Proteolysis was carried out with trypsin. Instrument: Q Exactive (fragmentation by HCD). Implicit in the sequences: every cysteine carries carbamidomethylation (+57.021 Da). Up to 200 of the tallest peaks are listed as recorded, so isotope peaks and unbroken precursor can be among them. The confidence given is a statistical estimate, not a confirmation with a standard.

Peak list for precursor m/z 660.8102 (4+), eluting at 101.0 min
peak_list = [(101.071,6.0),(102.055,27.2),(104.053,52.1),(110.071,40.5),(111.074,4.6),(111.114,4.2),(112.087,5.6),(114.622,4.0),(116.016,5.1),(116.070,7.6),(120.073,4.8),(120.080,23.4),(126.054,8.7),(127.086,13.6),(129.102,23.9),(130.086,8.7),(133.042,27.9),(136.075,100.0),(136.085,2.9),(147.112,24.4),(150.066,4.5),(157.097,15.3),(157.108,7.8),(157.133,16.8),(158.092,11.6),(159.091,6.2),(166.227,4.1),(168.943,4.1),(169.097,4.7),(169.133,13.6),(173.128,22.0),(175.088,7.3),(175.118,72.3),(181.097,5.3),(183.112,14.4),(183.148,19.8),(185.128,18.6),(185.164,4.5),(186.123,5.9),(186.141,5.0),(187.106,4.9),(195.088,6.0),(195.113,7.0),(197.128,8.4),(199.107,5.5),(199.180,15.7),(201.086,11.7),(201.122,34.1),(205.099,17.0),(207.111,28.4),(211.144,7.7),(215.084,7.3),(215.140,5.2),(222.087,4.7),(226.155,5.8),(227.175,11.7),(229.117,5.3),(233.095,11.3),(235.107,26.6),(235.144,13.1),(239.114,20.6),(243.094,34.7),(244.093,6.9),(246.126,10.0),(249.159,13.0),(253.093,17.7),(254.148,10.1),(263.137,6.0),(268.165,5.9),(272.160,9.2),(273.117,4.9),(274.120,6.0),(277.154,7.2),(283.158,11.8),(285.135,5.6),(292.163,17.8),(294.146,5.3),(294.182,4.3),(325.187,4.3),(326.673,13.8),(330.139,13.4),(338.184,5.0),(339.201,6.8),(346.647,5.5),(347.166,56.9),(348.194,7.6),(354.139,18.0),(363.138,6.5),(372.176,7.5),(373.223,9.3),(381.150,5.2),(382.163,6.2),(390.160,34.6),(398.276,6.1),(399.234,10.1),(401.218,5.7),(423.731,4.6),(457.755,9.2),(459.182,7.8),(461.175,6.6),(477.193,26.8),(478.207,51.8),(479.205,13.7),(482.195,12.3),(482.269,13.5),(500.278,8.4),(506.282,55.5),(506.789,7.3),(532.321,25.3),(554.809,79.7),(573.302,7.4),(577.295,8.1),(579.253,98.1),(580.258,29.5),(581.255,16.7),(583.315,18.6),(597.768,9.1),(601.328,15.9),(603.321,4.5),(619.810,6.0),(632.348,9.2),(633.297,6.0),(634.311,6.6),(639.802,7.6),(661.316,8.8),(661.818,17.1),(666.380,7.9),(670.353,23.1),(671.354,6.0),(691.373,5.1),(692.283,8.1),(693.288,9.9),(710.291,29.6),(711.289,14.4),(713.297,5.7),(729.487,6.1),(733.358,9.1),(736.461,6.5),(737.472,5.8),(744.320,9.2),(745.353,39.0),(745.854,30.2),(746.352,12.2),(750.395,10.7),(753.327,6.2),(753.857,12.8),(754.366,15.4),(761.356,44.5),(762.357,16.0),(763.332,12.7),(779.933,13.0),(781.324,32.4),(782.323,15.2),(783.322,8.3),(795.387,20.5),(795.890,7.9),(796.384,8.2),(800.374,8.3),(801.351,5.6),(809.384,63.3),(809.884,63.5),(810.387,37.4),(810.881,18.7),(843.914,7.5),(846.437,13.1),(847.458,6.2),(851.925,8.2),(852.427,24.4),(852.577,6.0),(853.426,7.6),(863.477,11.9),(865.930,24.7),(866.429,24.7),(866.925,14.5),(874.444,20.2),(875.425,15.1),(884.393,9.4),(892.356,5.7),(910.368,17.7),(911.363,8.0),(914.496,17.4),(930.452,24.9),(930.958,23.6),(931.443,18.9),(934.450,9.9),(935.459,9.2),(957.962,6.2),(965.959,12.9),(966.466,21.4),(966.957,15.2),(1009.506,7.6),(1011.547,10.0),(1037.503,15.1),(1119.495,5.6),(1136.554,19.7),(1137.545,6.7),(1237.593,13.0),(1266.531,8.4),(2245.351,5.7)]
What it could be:
1) RLETTCIYVTHDQIEAMTMGDR (confidence 99%)
Mods: only the fixed ones; Molecular formula: C109H178N32O38S3; Measured neutral mass: 2639.212 Da
Fragment matches:
* 136.075 = imm Y
* 579.253 = y5
* 175.118 = y1
* 809.884 = b13²⁺ iso1
* 809.384 = b13²⁺
* 347.166 = y3
* 104.053 = imm M
* 478.207 = y4
* 761.356 = b6
* 110.071 = imm H
* 745.353 = b12²⁺
* 810.387 = b13²⁺ iso2
* 201.122 = internal-VT
* 781.324 = y7
* 745.854 = b12²⁺ iso1
* 710.291 = y6
* 580.258 = y5 iso1
* 133.042 = imm C(cam)
* 102.055 = imm E
* 930.452 = b15²⁺
* 865.930 = b14²⁺
* 866.429 = b14²⁺ iso1
* 930.958 = b15²⁺ iso1
* 173.128 = internal-VT-CO
* 966.466 = b16²⁺ iso1
* 239.114 = internal-TH
* 874.444 = b7
* 1136.554 = b9
* 931.443 = y16-H2O²⁺
* 583.315 = b5-H2O
* 354.139 = internal-THD
* 292.163 = b5-H2O²⁺
* 910.368 = y8
* 253.093 = internal-HD
* 205.099 = internal-MT-CO
* 762.357 = b6 iso1
* 601.328 = b5
* 782.323 = y7 iso1
* 1037.503 = b8
* 866.925 = b14²⁺ iso2
* 183.112 = internal-VT-H2O
* 711.289 = y6 iso1
* 127.086 = b2-NH3²⁺
* 482.269 = b4-H2O
* 330.139 = y3-NH3
* 235.144 = internal-YV-CO
* 249.159 = internal-IY-CO
* 965.959 = b16²⁺
* 763.332 = y7-H2O
* 482.195 = internal-THDQ
* 746.352 = b12²⁺ iso2
* 201.086 = internal-EA
* 158.092 = y1-NH3
* 233.095 = internal-MT
* 399.234 = b3
* 246.126 = internal-CI-CO
* 693.288 = y12-H2O²⁺
* 744.320 = b6-NH3
* 733.358 = a6
* 500.278 = b4
* 1266.531 = y11
* 800.374 = b13-H2O²⁺
* 783.322 = y7 iso2
* 692.283 = y6-H2O
* 157.108 = y1-H2O
* 1009.506 = a8
* 372.176 = b6-H2O²⁺
* 215.084 = internal-MT-H2O
* 277.154 = internal-IY
* 244.093 = internal-DQ
* 461.175 = y4-NH3
* 382.163 = y7-H2O²⁺
* 101.071 = imm Q
* 263.137 = internal-YV
* 274.120 = internal-CI
* 892.356 = y8-H2O
* 112.087 = imm R-NH3
* 346.647 = y6-H2O²⁺
* 381.150 = internal-HDQ
* 273.117 = y2-NH3
* 111.074 = imm H iso1